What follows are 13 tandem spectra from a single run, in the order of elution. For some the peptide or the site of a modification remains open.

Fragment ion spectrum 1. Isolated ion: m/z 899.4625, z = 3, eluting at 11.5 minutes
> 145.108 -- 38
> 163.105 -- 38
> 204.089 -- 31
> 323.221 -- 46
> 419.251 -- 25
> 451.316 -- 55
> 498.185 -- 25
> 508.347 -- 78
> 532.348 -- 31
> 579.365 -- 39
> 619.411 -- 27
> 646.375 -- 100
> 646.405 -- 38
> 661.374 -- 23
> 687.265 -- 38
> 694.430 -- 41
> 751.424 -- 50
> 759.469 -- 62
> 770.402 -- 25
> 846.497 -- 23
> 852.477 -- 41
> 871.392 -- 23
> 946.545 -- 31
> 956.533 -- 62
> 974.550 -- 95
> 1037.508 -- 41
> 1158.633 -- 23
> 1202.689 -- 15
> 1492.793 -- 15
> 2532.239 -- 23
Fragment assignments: b3 = 646.38, b6 = 974.55, y2 = 508.35, b4 = 759.47, b6-H2O = 956.53, y1 = 451.32, y5 = 751.42, y6 = 852.48, b2 = 532.35, b1 = 419.25, b8 = 1158.63, b5 = 846.50
Potential peptides:
- (itraq8)-NLNISQPSGSQDDPSTGN(deam)AGK(itraq8) (prob. 0.90)

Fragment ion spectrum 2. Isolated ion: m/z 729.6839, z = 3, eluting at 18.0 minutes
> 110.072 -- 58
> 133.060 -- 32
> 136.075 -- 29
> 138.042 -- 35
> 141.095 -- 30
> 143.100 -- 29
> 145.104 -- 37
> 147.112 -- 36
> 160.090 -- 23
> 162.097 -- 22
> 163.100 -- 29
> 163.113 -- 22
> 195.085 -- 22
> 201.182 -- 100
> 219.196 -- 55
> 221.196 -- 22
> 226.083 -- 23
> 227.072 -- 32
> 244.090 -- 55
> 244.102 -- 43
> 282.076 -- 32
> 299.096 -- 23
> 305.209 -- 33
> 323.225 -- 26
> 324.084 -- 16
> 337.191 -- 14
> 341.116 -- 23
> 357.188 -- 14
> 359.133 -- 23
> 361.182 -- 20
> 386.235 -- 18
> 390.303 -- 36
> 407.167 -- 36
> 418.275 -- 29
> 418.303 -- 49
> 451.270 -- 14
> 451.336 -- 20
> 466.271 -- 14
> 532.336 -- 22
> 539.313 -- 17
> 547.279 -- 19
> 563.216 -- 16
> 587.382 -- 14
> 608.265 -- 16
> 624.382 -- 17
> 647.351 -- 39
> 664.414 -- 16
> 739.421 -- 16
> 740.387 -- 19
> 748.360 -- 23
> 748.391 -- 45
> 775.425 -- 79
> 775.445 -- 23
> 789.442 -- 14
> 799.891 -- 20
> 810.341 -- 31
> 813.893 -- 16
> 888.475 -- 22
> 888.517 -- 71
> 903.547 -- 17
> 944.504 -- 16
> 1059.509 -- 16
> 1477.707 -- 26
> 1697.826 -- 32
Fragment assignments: b5 = 775.43, b6 = 888.52, imm H = 110.07, y2-NH3 = 244.09, b1 = 418.30, int PGDH = 407.17, a1 = 390.30, y1 = 133.06, b14 = 1697.83, b12-H2O = 1477.71, b3 = 532.34, b13++ = 813.89
Potential peptides:
- (itraq8)-IGGDQLPGDHSNMAIDQN selected as M+1 (prob. 0.55)
- (itraq8)-IGGDQLPGDHSNMAIDQ(deam)N (prob. 0.05)
- something else (prob. 0.40)
The 1 Da shift has two readings: isotope or deamidation.

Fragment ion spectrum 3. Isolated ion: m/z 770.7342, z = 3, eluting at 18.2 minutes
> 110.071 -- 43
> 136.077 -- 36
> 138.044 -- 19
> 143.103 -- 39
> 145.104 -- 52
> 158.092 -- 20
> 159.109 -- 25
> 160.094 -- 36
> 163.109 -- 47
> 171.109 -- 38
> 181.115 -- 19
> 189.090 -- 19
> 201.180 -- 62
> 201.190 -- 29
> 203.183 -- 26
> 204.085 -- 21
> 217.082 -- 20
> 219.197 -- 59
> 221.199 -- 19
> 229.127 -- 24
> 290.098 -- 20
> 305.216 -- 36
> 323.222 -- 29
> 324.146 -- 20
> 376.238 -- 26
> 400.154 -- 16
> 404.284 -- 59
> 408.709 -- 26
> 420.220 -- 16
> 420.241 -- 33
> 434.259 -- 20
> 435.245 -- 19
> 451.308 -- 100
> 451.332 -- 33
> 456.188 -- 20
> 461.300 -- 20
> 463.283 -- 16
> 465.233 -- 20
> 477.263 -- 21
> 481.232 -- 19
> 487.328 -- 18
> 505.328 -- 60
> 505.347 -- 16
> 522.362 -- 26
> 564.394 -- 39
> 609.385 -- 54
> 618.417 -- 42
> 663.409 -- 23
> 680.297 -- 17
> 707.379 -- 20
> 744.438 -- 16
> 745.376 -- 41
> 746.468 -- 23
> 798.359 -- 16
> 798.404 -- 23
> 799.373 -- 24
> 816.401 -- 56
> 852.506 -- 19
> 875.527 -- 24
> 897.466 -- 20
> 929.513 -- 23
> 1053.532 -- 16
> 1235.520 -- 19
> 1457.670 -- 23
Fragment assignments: b6 = 816.40, b5 = 745.38, intact tag = 305.22, b1 = 420.24, b6-NH3 = 799.37, b7 = 929.51, y3 = 663.41, b6-H2O = 798.40, b2 = 477.26, y7 = 1053.53
Potential peptides:
- (itraq8)-N(deam)GPGNALTNLDSSTPDK(itraq8) (prob. 0.50)
- something else (prob. 0.50)

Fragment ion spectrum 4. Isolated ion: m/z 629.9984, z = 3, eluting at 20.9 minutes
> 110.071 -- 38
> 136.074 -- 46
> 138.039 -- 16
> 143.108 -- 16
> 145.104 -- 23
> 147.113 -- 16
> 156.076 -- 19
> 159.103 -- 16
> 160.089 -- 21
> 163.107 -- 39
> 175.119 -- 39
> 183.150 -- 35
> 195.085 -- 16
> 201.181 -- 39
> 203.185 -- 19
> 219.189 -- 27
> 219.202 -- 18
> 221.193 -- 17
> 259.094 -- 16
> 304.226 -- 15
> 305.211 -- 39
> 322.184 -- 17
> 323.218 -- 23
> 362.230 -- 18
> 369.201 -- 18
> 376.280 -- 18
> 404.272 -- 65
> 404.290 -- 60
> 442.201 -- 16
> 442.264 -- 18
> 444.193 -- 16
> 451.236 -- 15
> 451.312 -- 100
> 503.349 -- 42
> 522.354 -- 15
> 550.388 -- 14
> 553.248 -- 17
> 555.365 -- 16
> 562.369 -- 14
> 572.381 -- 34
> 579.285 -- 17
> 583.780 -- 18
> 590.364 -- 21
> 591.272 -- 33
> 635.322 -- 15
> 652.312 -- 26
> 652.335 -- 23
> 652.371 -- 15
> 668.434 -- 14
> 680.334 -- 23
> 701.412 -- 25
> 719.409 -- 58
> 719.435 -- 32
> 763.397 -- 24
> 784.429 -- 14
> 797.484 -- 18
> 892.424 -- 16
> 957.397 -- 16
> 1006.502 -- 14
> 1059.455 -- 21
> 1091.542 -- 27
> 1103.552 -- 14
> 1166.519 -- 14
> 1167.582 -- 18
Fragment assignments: b2 = 503.35, intact tag = 305.21, y1 = 175.12, b3-H2O = 572.38, b4 = 719.44, b4-H2O = 701.41, y5 = 680.33, y9++ = 583.78, a1 = 376.28, y4 = 579.29, y2 = 322.18, y3 = 451.24
Potential peptides:
- (itraq8)-VVSEPIEM(ox)TQEFR selected as M+3 (prob. 0.99)

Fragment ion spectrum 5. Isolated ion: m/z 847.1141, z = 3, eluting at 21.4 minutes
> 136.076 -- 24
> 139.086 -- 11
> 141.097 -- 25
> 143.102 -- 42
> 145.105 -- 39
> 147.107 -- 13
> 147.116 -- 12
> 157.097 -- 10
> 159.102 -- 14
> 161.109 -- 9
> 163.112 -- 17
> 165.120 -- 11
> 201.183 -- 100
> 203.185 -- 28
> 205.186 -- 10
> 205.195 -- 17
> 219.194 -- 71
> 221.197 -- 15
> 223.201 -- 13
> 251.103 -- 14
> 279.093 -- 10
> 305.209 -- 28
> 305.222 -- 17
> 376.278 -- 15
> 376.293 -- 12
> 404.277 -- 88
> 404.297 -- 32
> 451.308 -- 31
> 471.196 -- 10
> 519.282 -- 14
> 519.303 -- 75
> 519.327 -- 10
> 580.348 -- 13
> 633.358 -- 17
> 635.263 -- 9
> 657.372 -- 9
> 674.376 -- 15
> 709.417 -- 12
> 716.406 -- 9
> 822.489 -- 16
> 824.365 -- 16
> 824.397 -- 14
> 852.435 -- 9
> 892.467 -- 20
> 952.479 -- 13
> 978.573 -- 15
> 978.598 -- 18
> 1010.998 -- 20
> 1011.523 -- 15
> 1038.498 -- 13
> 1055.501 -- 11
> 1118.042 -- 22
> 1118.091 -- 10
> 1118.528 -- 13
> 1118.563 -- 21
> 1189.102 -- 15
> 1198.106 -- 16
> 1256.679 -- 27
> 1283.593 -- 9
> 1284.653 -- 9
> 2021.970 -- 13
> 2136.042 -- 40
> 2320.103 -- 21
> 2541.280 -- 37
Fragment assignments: b1 = 404.28, b2 = 519.30, y15 = 2136.04, y7 = 1256.68, imm Y = 136.08, b6 = 892.47, y14++ = 1011.00, y5 = 978.60, b3 = 633.36, y4 = 822.49, b7-NH3 = 1038.50, y3 = 709.42, a1 = 376.29
Potential peptides:
- (itraq8)-VN(deam)NTTGYIDYDRLEEK(itraq8) (prob. 0.98)

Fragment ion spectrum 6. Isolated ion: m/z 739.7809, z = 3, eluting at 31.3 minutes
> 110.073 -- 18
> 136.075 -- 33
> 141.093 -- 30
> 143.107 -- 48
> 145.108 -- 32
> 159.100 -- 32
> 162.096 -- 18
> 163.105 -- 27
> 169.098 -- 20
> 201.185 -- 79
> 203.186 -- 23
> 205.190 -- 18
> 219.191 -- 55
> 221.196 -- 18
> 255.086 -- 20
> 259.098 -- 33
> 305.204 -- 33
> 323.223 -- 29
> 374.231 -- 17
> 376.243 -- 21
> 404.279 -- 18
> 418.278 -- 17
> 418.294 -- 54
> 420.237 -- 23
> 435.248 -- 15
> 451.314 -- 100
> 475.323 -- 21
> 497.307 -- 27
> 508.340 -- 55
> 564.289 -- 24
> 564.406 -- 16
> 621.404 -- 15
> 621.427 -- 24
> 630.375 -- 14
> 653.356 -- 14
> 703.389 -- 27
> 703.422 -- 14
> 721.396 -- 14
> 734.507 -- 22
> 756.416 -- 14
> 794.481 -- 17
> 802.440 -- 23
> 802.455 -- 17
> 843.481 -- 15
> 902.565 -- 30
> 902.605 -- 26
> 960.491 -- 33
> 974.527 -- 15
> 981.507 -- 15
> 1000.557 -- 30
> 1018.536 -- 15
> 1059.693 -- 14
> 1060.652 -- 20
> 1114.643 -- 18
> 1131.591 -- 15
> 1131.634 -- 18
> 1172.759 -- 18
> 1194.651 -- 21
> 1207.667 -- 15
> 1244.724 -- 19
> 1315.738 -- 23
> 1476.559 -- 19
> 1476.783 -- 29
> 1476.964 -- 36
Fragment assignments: y1 = 451.31, y2 = 508.34, y6 = 902.61, y3 = 621.43, b10 = 1315.74, y4 = 734.51, b2 = 475.32, b1 = 376.24, b9 = 1244.72, b8 = 1131.63, b7 = 1018.54
Potential peptides:
- (itraq8)-AVNNVN(deam)TIIAPALIGK(itraq8) (prob. 0.35)
- (itraq8)-AVNN(deam)VNTIIAPALIGK(itraq8) (prob. 0.35)
- (itraq8)-AVN(deam)NVNTIIAPALIGK(itraq8) (prob. 0.25)
The peaks do not settle the modification site.

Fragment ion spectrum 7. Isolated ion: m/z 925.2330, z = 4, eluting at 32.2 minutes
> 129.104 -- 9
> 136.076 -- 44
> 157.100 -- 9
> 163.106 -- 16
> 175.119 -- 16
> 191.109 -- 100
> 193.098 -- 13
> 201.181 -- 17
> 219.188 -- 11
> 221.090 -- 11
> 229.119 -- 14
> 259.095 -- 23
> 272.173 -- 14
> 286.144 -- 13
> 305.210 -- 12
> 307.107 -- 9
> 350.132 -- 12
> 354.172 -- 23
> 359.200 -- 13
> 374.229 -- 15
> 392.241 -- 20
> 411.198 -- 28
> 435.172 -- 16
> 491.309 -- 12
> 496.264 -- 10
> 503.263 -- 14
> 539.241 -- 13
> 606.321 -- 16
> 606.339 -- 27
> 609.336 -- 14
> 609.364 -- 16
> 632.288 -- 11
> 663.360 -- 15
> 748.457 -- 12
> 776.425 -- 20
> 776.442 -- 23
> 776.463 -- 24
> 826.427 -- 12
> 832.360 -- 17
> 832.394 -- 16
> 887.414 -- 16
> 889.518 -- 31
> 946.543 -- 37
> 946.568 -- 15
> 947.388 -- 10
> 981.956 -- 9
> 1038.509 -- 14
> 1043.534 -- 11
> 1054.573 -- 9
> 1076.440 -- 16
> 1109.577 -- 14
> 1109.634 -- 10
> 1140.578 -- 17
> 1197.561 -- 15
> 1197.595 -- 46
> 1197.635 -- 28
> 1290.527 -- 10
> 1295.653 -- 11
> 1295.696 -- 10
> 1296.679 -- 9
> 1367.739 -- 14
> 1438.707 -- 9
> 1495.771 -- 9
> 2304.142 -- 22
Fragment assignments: imm Y = 136.08, b7 = 946.54, b6 = 889.52, b3 = 606.34, b5 = 776.44, y18 = 2304.14, b1 = 392.24, y1 = 175.12, y7 = 832.39, y9 = 1076.44, b4 = 663.36, y4 = 503.26, y16++ = 1038.51, b21-NH3++ = 1367.74, b2 = 491.31, int GYE = 350.13, intact tag = 305.21, y5 = 632.29, y8 = 947.39, b10 = 1295.70, b8 = 1109.63, y15++ = 981.96
Potential peptides:
- (itraq8)-SVN(deam)GLLGYEGVEVINPEGGK(itraq8)EDAEEEAQR (prob. 0.90)

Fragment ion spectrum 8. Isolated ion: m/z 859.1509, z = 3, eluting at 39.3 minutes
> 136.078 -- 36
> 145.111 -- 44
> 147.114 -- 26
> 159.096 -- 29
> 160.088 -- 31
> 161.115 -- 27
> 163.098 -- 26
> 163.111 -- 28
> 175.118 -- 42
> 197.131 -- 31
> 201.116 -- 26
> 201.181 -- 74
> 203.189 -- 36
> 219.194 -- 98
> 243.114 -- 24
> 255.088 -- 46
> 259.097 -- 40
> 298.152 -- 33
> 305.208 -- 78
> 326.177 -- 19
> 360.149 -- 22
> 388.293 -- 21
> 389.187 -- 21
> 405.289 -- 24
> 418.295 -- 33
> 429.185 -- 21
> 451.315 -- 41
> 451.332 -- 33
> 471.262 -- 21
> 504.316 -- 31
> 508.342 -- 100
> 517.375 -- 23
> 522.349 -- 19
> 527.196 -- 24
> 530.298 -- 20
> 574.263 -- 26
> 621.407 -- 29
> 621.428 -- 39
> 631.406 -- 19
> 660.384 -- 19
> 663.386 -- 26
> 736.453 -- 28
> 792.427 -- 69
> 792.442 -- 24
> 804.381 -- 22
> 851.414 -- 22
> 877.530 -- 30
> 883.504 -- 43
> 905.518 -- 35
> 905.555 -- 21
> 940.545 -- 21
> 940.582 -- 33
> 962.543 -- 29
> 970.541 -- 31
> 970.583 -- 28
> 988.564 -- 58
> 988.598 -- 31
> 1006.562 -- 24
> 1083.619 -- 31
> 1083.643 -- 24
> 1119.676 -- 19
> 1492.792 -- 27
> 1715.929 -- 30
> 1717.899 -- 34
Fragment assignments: y2 = 508.34, b6-H2O = 988.56, y5 = 883.50, y1 = 451.32, y3 = 621.43, b5 = 905.52, y6 = 970.54, a5 = 877.53, y4 = 736.45, b11 = 1492.79, b3 = 663.39, b4 = 792.44, b6 = 1006.56, y7 = 1083.64, b7 = 1119.68
Potential peptides:
- K(itraq8)TEEITLAGNMLSFDIGK(itraq8) (prob. 0.98)

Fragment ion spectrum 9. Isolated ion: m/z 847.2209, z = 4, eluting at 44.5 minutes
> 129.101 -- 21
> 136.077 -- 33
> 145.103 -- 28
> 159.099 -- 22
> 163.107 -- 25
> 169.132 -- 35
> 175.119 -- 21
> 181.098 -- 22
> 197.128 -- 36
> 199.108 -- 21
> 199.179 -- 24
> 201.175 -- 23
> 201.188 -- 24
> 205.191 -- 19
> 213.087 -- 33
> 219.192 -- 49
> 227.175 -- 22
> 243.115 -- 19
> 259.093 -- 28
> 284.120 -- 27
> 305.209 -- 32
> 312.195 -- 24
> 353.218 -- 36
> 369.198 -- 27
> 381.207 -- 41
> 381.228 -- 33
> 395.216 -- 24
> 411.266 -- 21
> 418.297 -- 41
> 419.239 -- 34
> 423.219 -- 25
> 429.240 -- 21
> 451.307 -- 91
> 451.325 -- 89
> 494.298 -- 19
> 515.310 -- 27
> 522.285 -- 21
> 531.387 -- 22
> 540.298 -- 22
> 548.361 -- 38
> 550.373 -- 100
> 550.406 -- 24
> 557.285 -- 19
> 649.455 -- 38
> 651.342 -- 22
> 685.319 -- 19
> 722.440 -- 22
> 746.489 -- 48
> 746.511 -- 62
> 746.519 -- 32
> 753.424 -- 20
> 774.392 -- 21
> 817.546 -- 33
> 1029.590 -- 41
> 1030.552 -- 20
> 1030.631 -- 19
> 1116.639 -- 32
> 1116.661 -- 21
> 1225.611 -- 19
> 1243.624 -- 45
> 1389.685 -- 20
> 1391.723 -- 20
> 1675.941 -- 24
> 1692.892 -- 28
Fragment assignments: y1 = 451.33, y4 = 746.51, b13 = 1243.62, y3 = 649.46, y5 = 817.55, y7++ = 515.31, a2 = 199.18, b2 = 227.18, y8 = 1116.66, b13-H2O = 1225.61
Potential peptides:
- ILTGGSIVDSEGNFVQPTIVEISPDAPVVK(itraq8) (prob. 0.90)

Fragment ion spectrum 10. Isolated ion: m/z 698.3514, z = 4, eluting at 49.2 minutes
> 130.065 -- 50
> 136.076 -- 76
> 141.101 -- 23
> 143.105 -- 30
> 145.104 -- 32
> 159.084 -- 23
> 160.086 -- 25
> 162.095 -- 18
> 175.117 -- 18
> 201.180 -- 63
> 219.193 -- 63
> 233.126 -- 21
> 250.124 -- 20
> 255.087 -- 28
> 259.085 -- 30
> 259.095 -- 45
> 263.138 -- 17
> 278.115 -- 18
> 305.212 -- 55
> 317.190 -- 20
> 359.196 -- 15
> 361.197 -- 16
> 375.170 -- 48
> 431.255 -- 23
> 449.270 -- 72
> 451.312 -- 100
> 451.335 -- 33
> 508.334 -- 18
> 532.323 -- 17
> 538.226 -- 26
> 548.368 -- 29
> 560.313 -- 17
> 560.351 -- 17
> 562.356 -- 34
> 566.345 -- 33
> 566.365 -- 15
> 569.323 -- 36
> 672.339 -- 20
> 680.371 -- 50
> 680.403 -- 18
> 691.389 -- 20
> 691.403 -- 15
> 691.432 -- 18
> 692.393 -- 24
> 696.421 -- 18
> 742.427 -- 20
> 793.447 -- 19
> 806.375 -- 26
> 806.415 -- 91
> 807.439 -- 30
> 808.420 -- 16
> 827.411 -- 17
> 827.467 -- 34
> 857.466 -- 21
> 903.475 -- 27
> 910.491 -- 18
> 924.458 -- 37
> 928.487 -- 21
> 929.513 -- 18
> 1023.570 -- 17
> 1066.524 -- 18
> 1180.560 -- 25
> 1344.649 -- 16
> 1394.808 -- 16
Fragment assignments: y7 = 806.42, imm Y = 136.08, intact tag = 305.21, b5 = 924.46, b2 = 569.32, y1 = 175.12, y5 = 560.31
Potential peptides:
- (itraq8)-TYPEEMIQTGISTIDVM(ox)NSIAR selected as M+1 (prob. 0.50)
- (itraq8)-TYPEEMIQ(deam)TGISTIDVM(ox)NSIAR (prob. 0.10)
- something else (prob. 0.40)
The 1 Da shift has two readings: isotope or deamidation.

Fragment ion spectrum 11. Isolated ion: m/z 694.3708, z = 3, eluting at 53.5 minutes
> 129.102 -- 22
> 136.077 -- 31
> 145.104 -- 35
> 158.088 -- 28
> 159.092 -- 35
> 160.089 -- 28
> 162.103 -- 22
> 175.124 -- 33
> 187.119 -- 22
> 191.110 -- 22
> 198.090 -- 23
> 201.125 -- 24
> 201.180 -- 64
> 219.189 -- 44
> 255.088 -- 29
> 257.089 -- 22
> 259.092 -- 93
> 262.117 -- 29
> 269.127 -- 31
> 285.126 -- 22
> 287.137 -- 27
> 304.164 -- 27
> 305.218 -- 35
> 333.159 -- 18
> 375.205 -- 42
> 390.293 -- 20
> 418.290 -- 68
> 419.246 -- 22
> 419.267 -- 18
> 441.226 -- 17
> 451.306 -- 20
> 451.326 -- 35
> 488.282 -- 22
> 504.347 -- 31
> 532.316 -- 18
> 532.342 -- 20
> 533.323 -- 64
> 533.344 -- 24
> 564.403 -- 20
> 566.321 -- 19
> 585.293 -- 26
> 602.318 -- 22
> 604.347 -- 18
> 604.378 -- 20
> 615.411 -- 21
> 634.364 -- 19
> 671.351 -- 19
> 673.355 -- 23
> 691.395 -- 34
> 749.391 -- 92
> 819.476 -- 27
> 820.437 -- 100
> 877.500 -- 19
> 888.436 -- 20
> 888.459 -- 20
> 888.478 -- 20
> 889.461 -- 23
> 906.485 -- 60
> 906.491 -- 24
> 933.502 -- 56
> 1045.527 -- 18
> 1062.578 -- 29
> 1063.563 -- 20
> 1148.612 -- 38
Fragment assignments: y7 = 820.44, y6 = 749.39, b1 = 418.29, b2 = 533.32, b6 = 906.49, y8 = 933.50, y3 = 375.21, b8 = 1148.61, b4 = 691.40, y9 = 1062.58, y2 = 304.16, y2-NH3 = 287.14, y5-NH3 = 585.29, b6-NH3 = 889.46, y4 = 488.28, y5 = 602.32, b6-H2O = 888.48, int AFN = 333.16, y9-NH3 = 1045.53
Potential peptides:
- (itraq8)-LN(deam)ASQSLELAFNIAER (prob. 0.99)

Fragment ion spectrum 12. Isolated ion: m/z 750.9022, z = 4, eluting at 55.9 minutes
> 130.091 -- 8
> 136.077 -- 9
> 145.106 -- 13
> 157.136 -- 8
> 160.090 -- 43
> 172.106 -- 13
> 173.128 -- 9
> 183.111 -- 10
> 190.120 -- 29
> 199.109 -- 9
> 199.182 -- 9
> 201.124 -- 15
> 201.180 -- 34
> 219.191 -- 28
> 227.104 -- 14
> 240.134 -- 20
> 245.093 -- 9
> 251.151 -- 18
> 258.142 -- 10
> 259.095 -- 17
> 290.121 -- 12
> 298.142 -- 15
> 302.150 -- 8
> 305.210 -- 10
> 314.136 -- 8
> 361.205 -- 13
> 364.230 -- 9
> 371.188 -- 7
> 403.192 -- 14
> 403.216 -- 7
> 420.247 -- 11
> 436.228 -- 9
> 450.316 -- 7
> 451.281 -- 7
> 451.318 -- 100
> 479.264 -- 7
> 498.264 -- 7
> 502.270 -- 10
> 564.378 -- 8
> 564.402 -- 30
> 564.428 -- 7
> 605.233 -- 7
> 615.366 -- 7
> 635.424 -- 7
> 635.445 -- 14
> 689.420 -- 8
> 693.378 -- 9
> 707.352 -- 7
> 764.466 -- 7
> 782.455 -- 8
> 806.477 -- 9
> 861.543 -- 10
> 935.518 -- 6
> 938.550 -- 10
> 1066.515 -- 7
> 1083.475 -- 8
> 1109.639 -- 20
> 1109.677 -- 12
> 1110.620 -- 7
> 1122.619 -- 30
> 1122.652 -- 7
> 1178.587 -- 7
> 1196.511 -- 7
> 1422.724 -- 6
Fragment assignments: y1 = 451.32, y2 = 564.40, b3-H2O = 240.13, b2 = 201.12, int PEA = 298.14, y3 = 635.45, b3 = 258.14, b5 = 502.27, y5 = 861.54, b2-H2O = 183.11, a2 = 173.13, int ESP = 314.14, int EVLH = 479.26
Potential peptides:
- VTGMLLEMDQTEVLHLLESPEALK(itraq8) (prob. 0.90)

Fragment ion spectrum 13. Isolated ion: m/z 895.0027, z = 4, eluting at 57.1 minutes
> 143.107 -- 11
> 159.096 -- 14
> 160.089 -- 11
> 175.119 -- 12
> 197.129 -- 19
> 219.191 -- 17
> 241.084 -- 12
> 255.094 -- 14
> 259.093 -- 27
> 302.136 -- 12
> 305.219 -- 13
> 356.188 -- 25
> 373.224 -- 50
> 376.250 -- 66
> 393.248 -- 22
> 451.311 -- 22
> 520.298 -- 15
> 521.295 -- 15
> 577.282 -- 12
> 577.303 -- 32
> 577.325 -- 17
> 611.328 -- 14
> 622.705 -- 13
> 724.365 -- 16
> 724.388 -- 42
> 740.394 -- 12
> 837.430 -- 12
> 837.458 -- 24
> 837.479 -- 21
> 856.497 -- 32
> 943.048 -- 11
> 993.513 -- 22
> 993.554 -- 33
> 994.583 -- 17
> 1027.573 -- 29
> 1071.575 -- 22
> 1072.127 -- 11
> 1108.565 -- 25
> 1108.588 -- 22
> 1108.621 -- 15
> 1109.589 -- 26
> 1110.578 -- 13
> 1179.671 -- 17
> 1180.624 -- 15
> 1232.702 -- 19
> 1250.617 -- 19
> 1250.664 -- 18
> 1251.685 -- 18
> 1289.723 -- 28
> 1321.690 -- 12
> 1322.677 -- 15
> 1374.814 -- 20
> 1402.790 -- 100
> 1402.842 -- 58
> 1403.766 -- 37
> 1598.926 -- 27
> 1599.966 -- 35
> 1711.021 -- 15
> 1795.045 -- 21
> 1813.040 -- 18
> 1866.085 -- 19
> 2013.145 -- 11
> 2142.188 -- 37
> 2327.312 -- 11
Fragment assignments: b8 = 1402.79, b1 = 376.25, y3 = 373.22, y6 = 724.39, b15 = 2142.19, y9 = 993.55, b11++ = 856.50, y5 = 577.30, b7 = 1289.72, b10 = 1598.93, int EE = 259.09, y10 isotope = 1109.59, y3-NH3 = 356.19, y7 = 837.46, y10 = 1108.59, b12-H2O = 1795.05, a8 = 1374.81, int PV = 197.13, b13-H2O = 1866.09, b6 = 1232.70, y12 = 1250.66, b12 = 1813.04, y4 = 520.30, y13 = 1321.69, y1 = 175.12, int TAE = 302.14, b14 = 2013.15
Potential peptides:
- (itraq8)-APPK(itraq8)DDGIPVITAEELAAADGVLFGFPTR selected as M+1 (prob. 0.99)

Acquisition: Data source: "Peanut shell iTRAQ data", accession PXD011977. Source species: Arachis hypogaea. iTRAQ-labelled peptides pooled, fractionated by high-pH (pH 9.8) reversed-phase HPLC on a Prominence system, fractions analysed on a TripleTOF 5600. Experimental condition: run type: fraction series; material: shell; extract: high-pH reversed-phase peptide fraction; itraq channels: mixed treatment conditions. The digestion used trypsin. The mass spectrometer was TripleTOF 5600.